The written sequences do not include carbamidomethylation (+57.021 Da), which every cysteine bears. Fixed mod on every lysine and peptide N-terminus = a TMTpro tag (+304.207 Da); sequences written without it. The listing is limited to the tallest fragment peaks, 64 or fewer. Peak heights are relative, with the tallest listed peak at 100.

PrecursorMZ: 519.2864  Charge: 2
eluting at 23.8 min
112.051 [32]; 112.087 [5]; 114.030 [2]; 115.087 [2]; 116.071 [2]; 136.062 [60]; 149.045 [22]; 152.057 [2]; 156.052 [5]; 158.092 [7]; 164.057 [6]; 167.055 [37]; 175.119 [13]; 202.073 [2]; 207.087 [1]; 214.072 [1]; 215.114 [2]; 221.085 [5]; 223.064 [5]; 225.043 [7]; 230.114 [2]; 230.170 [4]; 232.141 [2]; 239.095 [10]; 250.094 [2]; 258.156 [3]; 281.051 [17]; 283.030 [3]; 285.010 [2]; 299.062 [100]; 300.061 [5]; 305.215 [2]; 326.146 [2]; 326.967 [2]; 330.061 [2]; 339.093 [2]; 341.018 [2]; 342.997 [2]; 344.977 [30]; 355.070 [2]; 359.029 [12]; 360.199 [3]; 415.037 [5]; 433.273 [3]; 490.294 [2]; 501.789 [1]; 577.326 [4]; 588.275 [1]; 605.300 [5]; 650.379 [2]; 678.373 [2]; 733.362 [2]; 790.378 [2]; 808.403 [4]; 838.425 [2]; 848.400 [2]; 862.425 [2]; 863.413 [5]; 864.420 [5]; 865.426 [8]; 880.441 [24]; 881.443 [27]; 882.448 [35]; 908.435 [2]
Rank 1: QGSTQGR
Confidence: 90%
PTMs: only the fixed ones
Calculated mass: 1036.5586 Da
Intensity explained: 9%
Backbone bonds with an ion: 6 of 6
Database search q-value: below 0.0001
Precursor neutral mass: 1036.558 Da
Order not shown by the fragments: none
Fragment matches:
112.051 [32] "?"; 112.087 [5] "imm. R-NH3"; 114.030 [2] "?"; 115.087 [2] "?"; 116.071 [2] "?"; 136.062 [60] "?"; 149.045 [22] "?"; 152.057 [2] "?"; 156.052 [5] "?"; 158.092 [7] "y1-NH3"; 164.057 [6] "?"; 167.055 [37] "?"; 175.119 [13] "y1"; 202.073 [2] "?"; 207.087 [1] "?"; 214.072 [1] "?"; 215.114 [2] "y2-NH3"; 221.085 [5] "?"; 223.064 [5] "?"; 225.043 [7] "?"; 230.114 [2] "?"; 230.170 [4] "?"; 232.141 [2] "y2"; 239.095 [10] "?"; 250.094 [2] "?"; 258.156 [3] "?"; 281.051 [17] "?"; 283.030 [3] "?"; 285.010 [2] "?"; 299.062 [100] "?"; 300.061 [5] "?"; 305.215 [2] "tag ion"; 326.146 [2] "?"; 326.967 [2] "?"; 330.061 [2] "?"; 339.093 [2] "?"; 341.018 [2] "?"; 342.997 [2] "?"; 344.977 [30] "?"; 355.070 [2] "?"; 359.029 [12] "?"; 360.199 [3] "y3"; 415.037 [5] "?"; 433.273 [3] "b1"; 490.294 [2] "b2"; 501.789 [1] "?"; 577.326 [4] "b3"; 588.275 [1] "y6-NH3"; 605.300 [5] "y6"; 650.379 [2] "a4"; 678.373 [2] "b4"; 733.362 [2] "?"; 790.378 [2] "?"; 808.403 [4] "?"; 838.425 [2] "?"; 848.400 [2] "?"; 862.425 [2] "?"; 863.413 [5] "?"; 864.420 [5] "?"; 865.426 [8] "?"; 880.441 [24] "?"; 881.443 [27] "?"; 882.448 [35] "?"; 908.435 [2] "?"

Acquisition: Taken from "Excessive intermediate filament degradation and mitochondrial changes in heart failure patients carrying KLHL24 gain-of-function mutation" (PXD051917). The specimen is from Homo sapiens. Digestion protease: trypsin. Fragmentation by HCD; spectra measured on Orbitrap Exploris 480.